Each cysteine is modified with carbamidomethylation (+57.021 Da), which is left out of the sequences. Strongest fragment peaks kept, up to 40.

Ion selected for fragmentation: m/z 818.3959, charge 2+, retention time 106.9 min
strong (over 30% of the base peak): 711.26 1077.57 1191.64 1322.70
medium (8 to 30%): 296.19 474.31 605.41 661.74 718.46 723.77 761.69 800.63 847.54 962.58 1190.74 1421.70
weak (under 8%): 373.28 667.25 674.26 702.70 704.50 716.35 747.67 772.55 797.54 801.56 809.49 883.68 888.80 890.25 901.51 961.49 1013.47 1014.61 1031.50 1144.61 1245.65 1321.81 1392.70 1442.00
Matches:
#1 LTVMNDDEIMTFAK[+8.0142] 99%
Modifications: a heavy SILAC label on K14 | Theoretical neutral mass: 1634.7775 Da | Bond coverage: 11 of 13 | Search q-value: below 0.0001 | From protein: Pyridoxal 5'-phosphate synthase subunit PdxS (pdxS, A6QEH1) | Organism: Staphylococcus aureus | Neutral mass: 1634.777 Da | Stretches of unproven order: F12-K14
Marked peaks: 296.19 [b3-H2O] | 373.28 [y3] | 474.31 [y4] | 605.41 [y5] | 661.74 [y11(2+)] | 674.26 [b6] | 711.26 [y12(2+)] | 718.46 [y6] | 761.69 [y13(2+)] | 809.49 [parent-H2O(2+)] | 847.54 [y7] | 901.51 [b8-NH3] | 962.58 [y8] | 1013.47 [b9-H2O] | 1031.50 [b9] | 1077.57 [y9] | 1144.61 [b10-H2O] | 1191.64 [y10] | 1245.65 [b11-H2O] | 1322.70 [y11] | 1392.70 [b12-H2O] | 1421.70 [y12]

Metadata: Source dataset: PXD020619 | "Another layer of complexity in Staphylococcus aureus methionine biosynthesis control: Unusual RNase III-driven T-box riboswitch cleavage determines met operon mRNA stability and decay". The material is from Staphylococcus aureus subsp. aureus str. Newman. For digestion, trypsin was used. Fragmentation method: CID. Expect fragment mass errors of up to 0.5 m/z.